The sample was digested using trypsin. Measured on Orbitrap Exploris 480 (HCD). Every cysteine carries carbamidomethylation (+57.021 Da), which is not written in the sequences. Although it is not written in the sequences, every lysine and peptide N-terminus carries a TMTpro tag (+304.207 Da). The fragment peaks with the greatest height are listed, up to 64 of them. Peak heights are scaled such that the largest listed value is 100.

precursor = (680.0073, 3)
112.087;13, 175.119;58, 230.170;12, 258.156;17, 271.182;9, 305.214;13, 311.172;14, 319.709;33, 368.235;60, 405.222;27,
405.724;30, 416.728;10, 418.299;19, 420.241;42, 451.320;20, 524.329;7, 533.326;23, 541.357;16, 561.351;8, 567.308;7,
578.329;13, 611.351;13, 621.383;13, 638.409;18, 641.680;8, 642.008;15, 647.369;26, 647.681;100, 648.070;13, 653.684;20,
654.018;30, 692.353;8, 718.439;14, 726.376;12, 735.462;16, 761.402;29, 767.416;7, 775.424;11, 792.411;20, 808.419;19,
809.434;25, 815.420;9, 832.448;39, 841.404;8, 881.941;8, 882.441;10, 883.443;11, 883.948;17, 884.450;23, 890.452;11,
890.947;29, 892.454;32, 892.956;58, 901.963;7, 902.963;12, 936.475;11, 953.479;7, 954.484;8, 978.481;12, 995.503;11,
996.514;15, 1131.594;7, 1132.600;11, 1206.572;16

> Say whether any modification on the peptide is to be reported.
Yes, modified as follows: phosphorylation on S11.

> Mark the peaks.
y1 +R 175.119
y4^2+ +PSR 258.156
y10 1206.572
b1 +D 420.241
b2 +L 533.326
b3 +N 647.369
b4 +Q 775.424
b5 +G 832.448
b8 +IGE 1131.594
y7-H3PO4 809.434
y7-H3PO4^2+ 405.222
y9-H3PO4 995.503
b5-NH3 815.420
R-NH3 immonium 112.087
intact tag 305.214

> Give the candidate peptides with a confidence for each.
DLNQGIGEPQS[Phospho]PSRR
Estimated confidence: 90%
Could also be: DLNQGIGEPQSPS[Phospho]RR 10%
Positional isomers that this scan does not fully resolve.

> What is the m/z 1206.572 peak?
mz=1206.572; ion=y10; description=the last 10 residues (IGEPQSPSRR), charge 1+

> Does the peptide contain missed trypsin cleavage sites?
The sequence shows 1: after R14.

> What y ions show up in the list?
y1, y4 and y10.